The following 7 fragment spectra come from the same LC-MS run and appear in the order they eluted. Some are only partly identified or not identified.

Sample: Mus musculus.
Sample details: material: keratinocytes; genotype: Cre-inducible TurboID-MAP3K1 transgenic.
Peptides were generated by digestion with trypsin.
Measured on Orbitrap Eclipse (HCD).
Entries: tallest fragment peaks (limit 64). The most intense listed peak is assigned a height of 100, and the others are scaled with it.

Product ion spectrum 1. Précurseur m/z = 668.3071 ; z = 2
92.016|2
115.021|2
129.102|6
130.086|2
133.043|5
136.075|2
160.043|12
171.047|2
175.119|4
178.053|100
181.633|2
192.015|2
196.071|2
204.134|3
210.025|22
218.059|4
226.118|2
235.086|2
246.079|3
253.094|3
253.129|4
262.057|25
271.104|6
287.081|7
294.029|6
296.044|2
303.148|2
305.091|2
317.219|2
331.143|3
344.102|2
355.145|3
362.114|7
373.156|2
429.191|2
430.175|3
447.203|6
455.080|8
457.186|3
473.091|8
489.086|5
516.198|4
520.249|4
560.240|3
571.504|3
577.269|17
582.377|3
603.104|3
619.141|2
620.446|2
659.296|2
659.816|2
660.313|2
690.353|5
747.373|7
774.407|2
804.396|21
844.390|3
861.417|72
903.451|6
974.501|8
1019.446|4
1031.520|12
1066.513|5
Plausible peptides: no reliable match

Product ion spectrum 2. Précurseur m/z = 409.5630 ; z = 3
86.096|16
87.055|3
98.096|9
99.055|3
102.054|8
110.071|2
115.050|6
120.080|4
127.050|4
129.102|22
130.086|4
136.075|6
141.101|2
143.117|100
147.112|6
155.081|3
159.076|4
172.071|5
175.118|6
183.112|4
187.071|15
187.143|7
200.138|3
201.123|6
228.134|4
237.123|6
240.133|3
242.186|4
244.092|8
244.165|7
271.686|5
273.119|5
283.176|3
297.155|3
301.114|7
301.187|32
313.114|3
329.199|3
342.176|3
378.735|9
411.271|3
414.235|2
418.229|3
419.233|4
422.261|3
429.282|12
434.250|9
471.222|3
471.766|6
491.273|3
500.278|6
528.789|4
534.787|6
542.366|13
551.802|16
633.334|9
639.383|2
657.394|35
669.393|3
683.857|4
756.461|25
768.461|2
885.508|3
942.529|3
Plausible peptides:
1. [Carbamidomethyl]-LGGGEVDLKGPK (prob. 0.85)
Molecular formula: C53H91N15O18
Backbone bonds with an ion: 11 of 11
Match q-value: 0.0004
Protein: AHNAK nucleoprotein (Ahnak, E9Q616)
Organism: Mus musculus
Peaks accounted for: imm L/I 86.10; int GG-CO 87.06; imm E 102.05; int GG 115.05; y1-H2O 129.10; y1-NH3 130.09; a1 143.12; y1 147.11; int GP 155.08; int GE-CO 159.08; int GGG 172.07; int GE 187.07; a2 200.14; b2 228.13; int LK 242.19; int GGE 244.09; y2 244.17; y5(2+) 271.69; y3-H2O 283.18; int GGGE 301.11; y3 301.19; y6(2+) 329.20; b4 342.18; y7(2+) 378.74; y4-H2O 411.27; int DLKG 414.24; y4 429.28; y8-H2O(2+) 434.25; b5 471.22; y9(2+) 471.77; y10-H2O(2+) 491.27; y10(2+) 500.28; y11(2+) 528.79; y5 542.37; y6-H2O 639.38; y6 657.39; y7 756.46; y8 885.51; y9 942.53

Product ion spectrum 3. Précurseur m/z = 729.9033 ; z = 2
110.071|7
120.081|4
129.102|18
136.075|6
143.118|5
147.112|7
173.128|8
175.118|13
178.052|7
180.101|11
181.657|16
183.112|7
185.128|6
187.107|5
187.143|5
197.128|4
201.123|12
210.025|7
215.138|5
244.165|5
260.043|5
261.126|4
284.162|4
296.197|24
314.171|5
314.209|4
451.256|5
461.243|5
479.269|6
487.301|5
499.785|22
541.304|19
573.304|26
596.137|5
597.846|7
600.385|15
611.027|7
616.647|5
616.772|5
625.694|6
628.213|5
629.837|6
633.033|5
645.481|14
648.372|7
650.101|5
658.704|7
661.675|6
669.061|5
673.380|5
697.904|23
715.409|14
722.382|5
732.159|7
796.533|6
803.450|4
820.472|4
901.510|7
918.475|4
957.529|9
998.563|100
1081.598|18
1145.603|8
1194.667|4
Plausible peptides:
1. VTIM[Oxidation]PK[Carboxymethyl]DIQLAR (prob. 0.75)
Peaks accounted for: a2 173.13; y1 175.12; b2-H2O 183.11; int LA 185.13; int TI-CO 187.14; int TI-H2O 197.13; b2 201.12; int TI 215.14; int IM[Oxidation] 261.13; int PK[Carboxymethyl] 284.16; b3-H2O 296.20; b3 314.21; y7(2+) 451.26; b4 461.24; y4 487.30; y8(2+) 499.79; y9-CH4SO(2+) 541.30; y9(2+) 573.30; y10-CH4SO(2+) 597.85; y5 600.39; y10(2+) 629.84; prec-CH4SO(2+) 697.90; y6 715.41; y7 901.51; y8 998.56; y9-CH4SO 1081.60; y9 1145.60

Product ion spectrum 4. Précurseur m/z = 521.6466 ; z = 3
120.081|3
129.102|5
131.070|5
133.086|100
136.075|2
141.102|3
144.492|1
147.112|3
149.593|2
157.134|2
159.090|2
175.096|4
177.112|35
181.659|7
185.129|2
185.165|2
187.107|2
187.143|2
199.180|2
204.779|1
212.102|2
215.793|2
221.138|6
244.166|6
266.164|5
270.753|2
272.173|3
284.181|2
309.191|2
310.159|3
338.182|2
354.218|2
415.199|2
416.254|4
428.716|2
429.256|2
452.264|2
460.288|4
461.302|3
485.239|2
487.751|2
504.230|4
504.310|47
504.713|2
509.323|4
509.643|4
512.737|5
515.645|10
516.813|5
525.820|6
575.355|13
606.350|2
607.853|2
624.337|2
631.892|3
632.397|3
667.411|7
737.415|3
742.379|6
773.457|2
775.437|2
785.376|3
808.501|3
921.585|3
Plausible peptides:
1. QTALVELLK[Carboxymethyl]HKPK (prob. 0.65)
2. QTALVELLKHK[Carboxymethyl]PK (prob. 0.05)
Positional isomers that this scan does not fully resolve.
Peaks accounted for, assuming the first: y1-H2O 129.10; y1 147.11; b2-H2O 212.10; y2 244.17; y7(2+) 461.30; y4 509.32; prec-H2O(3+) 515.65; y8-H2O(2+) 516.81; y8(2+) 525.82; y9(2+) 575.36; b6-H2O 624.34; y10(2+) 631.89; y10(2+) 13C 632.40; y11(2+) 667.41; b7-H2O 737.42; y6 808.50; y7 921.59

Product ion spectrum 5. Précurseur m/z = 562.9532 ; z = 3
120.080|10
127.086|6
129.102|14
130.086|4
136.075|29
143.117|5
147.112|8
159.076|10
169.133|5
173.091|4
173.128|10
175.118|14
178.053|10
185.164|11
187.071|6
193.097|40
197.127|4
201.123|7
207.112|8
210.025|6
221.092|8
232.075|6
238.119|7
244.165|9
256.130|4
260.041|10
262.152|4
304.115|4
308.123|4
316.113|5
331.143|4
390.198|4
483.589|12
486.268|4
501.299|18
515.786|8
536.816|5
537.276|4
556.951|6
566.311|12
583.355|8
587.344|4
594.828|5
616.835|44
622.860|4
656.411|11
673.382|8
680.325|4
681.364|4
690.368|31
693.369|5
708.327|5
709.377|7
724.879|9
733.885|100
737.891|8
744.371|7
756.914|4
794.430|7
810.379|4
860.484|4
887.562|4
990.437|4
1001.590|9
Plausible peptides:
1. GYSFTTTAERE[Carbamidomethyl]IVR (prob. 0.20)
2. GYSFTTTAE[Carbamidomethyl]REIVR (prob. 0.20)
Positional isomers that this scan does not fully resolve.
Peaks accounted for, assuming the first: imm F 120.08; imm Y 136.08; int TA 173.09; y1 175.12; a2 193.10; b2 221.09; b3 308.12; y8(2+) 515.79; prec-H2O(3+) 556.95; y9(2+) 566.31; y10(2+) 616.84; y11-H2O(2+) 681.36; y11(2+) 690.37; y12-H2O(2+) 724.88; y12(2+) 733.89

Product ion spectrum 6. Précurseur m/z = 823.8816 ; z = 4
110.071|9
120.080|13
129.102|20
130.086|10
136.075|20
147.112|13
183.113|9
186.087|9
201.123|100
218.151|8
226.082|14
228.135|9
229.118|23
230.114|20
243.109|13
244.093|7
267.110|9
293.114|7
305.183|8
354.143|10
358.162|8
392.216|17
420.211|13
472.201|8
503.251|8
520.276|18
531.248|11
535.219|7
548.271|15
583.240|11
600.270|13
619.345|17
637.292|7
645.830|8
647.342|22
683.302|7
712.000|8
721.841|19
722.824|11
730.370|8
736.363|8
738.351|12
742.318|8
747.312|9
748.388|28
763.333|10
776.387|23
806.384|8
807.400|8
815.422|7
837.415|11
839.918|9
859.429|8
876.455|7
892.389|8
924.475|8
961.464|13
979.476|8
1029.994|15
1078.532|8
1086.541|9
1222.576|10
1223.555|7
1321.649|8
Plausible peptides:
1. DIENQYETQITQIEHEVSSSGQEVQS[Formyl]SAK (prob. 0.25)
2. DIENQYETQITQIEHEVSSS[Formyl]GQEVQSSAK (prob. 0.15)
3. DIENQYETQITQIEHEVS[Formyl]SSGQEVQSSAK (prob. 0.15)
4. DIENQYETQITQIEHEVSS[Formyl]SGQEVQSSAK (prob. 0.15)
Positional isomers that this scan does not fully resolve.
Peaks accounted for, assuming the first: imm H 110.07; y1-H2O 129.10; y1-NH3 130.09; imm Y 136.08; y1 147.11; int GQ 186.09; a2 201.12; y2 218.15; int EN-H2O 226.08; int VQ 228.14; b2 229.12; int TQ 230.11; int NQ 243.11; int EN 244.09; int EH 267.11; int YE 293.11; y3 305.18; b3 358.16; y4 420.21; b4 472.20; y5-NH3 531.25; int ENQY 535.22; y5 548.27; b5-NH3 583.24; b5 600.27; y6 647.34; b6 763.33; y7 776.39; b7 892.39; y9 961.46; y18(2+) 979.48; y19(2+) 1029.99; y20(2+) 1086.54; y12 1222.58; y13 1321.65

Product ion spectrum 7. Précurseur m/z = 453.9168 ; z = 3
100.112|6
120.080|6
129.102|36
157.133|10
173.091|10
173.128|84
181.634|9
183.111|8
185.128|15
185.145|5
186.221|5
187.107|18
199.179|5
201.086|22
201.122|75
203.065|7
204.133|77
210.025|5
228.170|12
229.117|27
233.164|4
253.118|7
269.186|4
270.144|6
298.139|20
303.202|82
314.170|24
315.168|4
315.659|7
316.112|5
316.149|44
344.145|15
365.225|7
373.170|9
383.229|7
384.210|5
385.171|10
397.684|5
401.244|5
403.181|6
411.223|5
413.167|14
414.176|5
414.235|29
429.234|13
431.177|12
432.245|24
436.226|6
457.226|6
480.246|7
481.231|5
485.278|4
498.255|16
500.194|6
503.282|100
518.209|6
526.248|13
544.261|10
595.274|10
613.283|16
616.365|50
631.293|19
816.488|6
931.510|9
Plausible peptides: no reliable match